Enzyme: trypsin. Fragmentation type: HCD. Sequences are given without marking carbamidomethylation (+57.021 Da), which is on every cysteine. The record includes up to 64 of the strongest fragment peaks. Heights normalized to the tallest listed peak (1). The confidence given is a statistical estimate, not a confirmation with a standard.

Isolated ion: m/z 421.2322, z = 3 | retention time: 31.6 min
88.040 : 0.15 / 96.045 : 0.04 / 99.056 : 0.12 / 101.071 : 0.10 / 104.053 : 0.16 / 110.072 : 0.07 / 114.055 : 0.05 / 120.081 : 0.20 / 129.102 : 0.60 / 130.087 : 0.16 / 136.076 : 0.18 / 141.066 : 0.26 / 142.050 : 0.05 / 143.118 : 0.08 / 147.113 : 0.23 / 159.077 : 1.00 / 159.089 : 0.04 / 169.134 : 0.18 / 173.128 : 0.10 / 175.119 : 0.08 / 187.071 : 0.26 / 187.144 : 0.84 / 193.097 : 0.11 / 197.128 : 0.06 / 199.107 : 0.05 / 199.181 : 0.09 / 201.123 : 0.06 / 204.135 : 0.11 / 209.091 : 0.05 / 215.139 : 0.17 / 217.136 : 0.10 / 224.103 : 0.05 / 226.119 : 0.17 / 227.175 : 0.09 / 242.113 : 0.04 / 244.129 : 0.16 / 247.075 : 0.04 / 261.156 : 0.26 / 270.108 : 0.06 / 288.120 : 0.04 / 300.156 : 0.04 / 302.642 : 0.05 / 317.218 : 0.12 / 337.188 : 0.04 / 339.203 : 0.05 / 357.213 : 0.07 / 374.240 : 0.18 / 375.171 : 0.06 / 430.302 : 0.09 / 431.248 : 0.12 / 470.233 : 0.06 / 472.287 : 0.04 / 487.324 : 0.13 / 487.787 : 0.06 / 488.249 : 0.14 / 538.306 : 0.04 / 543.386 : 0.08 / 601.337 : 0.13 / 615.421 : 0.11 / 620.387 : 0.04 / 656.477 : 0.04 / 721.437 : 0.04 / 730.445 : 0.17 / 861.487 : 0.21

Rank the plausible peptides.
DATLMDKLINK, almost certain

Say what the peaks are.
a2 = 159.077; int TL-CO = 187.144; y1-H2O = 129.102; y2 = 261.156; b2 = 187.071; y1 = 147.113; y7 = 861.487; y3 = 374.240; y6 = 730.445; int TL = 215.139; y2-NH3 = 244.129; y1-NH3 = 130.087; M immonium = 104.053; a1 = 88.040; y4 = 487.324; y7++ = 431.248; y5 = 615.421; int LI-CO = 199.181; int LI = 227.175; y3-NH3 = 357.213; y8++ = 487.787; int MDK = 375.171; int TL-H2O = 197.128; b3-H2O = 270.108; b3 = 288.120; int MD = 247.075